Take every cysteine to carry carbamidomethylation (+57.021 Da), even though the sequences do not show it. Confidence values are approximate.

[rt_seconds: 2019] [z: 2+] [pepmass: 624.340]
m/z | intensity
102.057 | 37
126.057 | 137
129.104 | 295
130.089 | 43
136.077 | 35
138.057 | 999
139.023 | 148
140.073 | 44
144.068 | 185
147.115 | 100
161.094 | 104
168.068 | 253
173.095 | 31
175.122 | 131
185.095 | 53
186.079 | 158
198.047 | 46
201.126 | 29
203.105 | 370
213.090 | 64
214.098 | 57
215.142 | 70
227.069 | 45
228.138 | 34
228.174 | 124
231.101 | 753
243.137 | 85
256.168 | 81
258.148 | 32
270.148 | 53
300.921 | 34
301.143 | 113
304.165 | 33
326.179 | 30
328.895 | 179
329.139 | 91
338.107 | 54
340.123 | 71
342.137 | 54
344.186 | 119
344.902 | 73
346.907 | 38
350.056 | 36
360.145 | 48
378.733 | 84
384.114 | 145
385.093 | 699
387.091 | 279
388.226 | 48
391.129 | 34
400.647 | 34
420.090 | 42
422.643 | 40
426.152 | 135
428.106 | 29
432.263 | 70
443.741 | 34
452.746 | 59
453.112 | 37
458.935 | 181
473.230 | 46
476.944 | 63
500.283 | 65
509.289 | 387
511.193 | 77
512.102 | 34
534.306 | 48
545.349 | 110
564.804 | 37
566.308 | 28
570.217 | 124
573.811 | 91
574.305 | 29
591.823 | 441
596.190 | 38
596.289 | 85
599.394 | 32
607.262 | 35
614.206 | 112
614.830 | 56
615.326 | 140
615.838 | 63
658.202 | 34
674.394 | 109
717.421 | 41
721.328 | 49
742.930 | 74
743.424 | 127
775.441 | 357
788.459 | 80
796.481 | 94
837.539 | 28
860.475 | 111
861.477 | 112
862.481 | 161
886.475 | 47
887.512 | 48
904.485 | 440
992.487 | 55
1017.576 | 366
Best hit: TEIETELKER - strong, 90%
Formula: C52H90N14O21
Explained intensity: 34%
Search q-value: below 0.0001
Organism: Carnobacterium divergens
Neutral mass: 1246.665 Da
Fragment ions: 102.057 is imm(E); 175.122 is y1; 203.105 is a2; 213.090 is b2-H2O; 231.101 is b2; 304.165 is y2; 326.179 is b3-H2O; 342.137 is internal ETE-H2O; 344.186 is b3; 360.145 is internal ETE; 388.226 is y6(2+); 432.263 is y3; 443.741 is y7-H2O(2+); 452.746 is y7(2+); 473.230 is b4; 500.283 is y8-H2O(2+); 509.289 is y8(2+); 545.349 is y4; 564.804 is y9-H2O(2+); 573.811 is y9(2+); 615.326 is prec-H2O(2+); 674.394 is y5; 775.441 is y6; 886.475 is y7-H2O; 904.485 is y7; 1017.576 is y8

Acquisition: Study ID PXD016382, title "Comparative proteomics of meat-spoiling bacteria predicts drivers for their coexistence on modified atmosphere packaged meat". Sample details: material: bacterial cells; medium: meat simulation medium; time: exponential growth phase. Enzyme used for proteolysis: trypsin. Spectra were acquired by HCD fragmentation; the instrument was Q Exactive HF-X.